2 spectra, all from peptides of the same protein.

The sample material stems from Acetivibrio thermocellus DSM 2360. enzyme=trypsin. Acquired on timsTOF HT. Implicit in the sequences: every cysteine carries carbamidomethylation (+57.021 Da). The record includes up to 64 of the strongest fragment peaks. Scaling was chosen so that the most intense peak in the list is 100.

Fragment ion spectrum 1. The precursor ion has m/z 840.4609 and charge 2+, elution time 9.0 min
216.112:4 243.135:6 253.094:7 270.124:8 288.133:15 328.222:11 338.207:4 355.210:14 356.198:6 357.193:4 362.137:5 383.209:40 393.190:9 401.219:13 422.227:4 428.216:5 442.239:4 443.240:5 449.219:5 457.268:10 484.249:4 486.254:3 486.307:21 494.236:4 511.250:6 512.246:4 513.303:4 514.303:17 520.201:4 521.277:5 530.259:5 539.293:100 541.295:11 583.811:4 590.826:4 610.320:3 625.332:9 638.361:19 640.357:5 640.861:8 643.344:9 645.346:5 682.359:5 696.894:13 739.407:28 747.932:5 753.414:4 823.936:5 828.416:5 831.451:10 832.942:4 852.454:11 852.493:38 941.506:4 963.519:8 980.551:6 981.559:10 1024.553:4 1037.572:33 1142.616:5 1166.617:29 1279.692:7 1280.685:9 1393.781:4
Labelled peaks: 243.14 (internal LE), 270.12 (b2-H2O), 288.13 (b2), 328.22 (internal TLL), 355.21 (y3), 383.21 (b3-H2O), 393.19 (internal PSHA), 401.22 (b3), 428.22 (internal LEGQ), 442.24 (y4), 457.27 (internal TLLE), 486.31 (a4), 514.30 (b4), 521.28 (y5-H2O), 539.29 (y5), 583.81 (y11^2), 625.33 (b5-H2O), 638.36 (y6), 640.36 (y12^2), 640.86 (y12^2 M+1), 643.34 (b5), 682.36 (b6-H2O), 696.89 (y13^2), 739.41 (y7), 828.42 (b7), 831.45 (p-H2O^2), 852.49 (y8), 941.51 (b8), 963.52 (y9-NH3), 980.55 (y9), 1024.55 (b9-H2O), 1037.57 (y10), 1166.62 (y11), 1279.69 (y12), 1280.69 (y12 M+1)
Plausible peptides: {"WTLLEGQLTVPSHAK": "99%"}

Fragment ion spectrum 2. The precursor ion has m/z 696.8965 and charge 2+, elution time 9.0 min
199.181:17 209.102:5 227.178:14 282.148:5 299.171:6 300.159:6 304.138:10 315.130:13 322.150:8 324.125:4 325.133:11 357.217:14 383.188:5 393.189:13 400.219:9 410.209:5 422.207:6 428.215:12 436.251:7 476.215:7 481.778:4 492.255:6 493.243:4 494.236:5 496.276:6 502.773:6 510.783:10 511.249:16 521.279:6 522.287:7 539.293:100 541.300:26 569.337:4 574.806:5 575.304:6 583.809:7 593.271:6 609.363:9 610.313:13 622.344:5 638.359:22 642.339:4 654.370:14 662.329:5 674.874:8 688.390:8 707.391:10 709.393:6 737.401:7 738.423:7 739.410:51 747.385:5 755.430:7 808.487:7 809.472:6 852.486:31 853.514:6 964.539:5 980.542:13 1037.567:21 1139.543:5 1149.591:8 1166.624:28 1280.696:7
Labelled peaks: 199.18 (a2), 209.10 (internal HA), 227.18 (b2), 299.17 (internal GQL), 304.14 (internal PSH-H2O), 315.13 (internal EGQ), 322.15 (internal PSH), 393.19 (internal PSHA), 400.22 (internal GQLT), 428.22 (internal LEGQ), 481.78 (y9-H2O^2), 510.78 (y10-NH3^2), 521.28 (y5-H2O), 539.29 (y5), 541.30 (b5), 574.81 (y11-H2O^2), 575.30 (y11-NH3^2), 583.81 (y11^2), 638.36 (y6), 654.37 (b6), 688.39 (p-NH3^2), 739.41 (y7), 755.43 (b7), 852.49 (y8), 980.54 (y9), 1037.57 (y10), 1149.59 (y11-NH3), 1166.62 (y11)
Plausible peptides: {"LLEGQLTVPSHAK": "99%"}

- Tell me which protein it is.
  Beta-xylanase (Cthe_1838, A3DGI0).

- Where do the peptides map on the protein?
  WTLLEGQLTVPSHAK (141-155), LLEGQLTVPSHAK (143-155).

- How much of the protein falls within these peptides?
  15/619 residues (2%).